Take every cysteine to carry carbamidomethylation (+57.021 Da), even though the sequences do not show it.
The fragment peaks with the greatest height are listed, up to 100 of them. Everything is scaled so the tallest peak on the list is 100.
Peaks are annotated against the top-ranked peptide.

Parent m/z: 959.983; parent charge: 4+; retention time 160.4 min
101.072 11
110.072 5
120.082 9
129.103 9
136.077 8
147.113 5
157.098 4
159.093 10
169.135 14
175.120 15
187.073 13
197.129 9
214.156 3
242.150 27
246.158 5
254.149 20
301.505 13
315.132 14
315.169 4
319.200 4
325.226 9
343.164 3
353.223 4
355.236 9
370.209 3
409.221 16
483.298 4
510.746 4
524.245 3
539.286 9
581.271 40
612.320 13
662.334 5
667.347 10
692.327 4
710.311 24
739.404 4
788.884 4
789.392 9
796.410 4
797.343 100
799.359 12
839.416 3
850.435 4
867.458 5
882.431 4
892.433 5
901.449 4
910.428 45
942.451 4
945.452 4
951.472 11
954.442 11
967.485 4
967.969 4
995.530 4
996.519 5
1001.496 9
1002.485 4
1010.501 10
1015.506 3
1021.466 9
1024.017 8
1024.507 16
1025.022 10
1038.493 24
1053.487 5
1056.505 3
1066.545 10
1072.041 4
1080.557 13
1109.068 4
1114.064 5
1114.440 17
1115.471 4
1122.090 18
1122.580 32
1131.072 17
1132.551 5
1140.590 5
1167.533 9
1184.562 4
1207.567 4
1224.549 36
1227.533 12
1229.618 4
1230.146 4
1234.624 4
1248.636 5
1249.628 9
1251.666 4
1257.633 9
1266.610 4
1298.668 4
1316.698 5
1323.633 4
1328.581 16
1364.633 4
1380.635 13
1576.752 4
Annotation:
y1 +R	175.120
y2 +A	246.158
y3 +Y	409.221
y4 +D	524.245
y5 +G	581.271
y6 +E	710.311
y7 +S	797.343
y8 +L	910.428
y9 +Q	1038.493
y10 +E	1167.533
y11 +G	1224.549
y12 +V	1323.633
y13 +G	1380.635
y15 +PV	1576.752
y15 2+	788.884
y16 2+ +T	839.416
b2 +IQ	242.150
b3 +L	355.236
b4 +Q	483.298
b6 +QQ	739.404
b7 +Q	867.458
b8 +Q	995.530
b10 +QQ	1251.666
b14 2+	882.431
b16 2+ +LG	967.485
b17 2+ +L	1024.017
b18 2+ +L	1080.557
b19 2+ +T	1131.072
b22 2+ +PVG	1257.633
y8-H2O	892.433
y9-NH3	1021.466
y9-H2O 2+	510.746
b7-NH3	850.435
b10-NH3	1234.624
b17-NH3 2+	1015.506
b18-NH3 2+	1072.041
b19-H2O 2+	1122.090
b19-NH3 2+	1122.580
b22-H2O 2+	1248.636
b23-NH3 2+	1298.668
a2	214.156
internal VG-CO	129.103
internal VG	157.098
internal PV-CO	169.135
internal GE	187.073
internal PV	197.129
internal PVG	254.149
internal GEQ	315.132
internal GVGE	343.164
internal QLQ	370.209
internal PVGVGE	539.286
imm(Q)	101.072
imm(H)	110.072
imm(Y)	136.077
Matches:
* IQLQQQQQQQSCQHLGLLTPVGVGEQLSEGDYAR (confidence 99%)
Share of listed intensity explained: 68%; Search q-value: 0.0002

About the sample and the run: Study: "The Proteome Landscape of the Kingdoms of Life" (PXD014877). Recorded for this sample: organism: Gallus gallus; fraction: high-pH fraction 7. enzyme=trypsin. Instrument and fragmentation method: Q Exactive, HCD.